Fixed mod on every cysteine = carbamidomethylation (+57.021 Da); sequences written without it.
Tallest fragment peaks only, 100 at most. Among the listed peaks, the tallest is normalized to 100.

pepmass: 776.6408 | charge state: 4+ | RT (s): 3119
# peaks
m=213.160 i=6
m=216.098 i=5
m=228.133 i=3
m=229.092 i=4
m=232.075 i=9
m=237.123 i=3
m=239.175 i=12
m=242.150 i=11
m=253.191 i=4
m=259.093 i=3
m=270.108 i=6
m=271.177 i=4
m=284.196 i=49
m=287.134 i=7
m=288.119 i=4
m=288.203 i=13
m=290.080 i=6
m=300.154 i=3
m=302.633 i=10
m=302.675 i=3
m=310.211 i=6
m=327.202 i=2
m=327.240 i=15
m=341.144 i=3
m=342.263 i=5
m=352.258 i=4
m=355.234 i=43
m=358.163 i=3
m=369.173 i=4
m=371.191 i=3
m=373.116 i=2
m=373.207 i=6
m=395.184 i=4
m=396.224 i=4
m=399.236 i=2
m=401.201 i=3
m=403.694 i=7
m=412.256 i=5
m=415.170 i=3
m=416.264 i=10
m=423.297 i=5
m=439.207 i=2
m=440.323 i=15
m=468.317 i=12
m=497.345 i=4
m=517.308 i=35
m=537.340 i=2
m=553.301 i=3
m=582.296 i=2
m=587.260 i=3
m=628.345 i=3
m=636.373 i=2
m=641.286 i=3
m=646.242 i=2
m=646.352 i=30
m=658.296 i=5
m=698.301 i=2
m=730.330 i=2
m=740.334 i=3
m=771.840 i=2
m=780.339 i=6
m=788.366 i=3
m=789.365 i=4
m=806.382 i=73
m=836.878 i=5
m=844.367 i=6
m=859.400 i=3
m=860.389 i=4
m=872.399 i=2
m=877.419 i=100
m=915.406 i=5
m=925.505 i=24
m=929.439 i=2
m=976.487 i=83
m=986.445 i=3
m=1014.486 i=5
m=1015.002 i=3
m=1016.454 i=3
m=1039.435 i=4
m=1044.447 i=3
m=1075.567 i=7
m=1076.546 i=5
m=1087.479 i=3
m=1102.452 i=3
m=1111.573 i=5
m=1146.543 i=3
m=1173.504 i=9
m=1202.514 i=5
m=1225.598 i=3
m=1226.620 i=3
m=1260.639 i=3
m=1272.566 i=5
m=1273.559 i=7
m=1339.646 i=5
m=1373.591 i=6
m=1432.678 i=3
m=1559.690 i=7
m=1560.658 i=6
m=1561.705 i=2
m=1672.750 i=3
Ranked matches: none found
Observed mass: 3102.534 Da

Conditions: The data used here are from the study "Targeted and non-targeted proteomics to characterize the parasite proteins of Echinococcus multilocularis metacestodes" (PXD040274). This one is from Echinococcus multilocularis. Cleavage enzyme: trypsin. The method of fragmentation was HCD.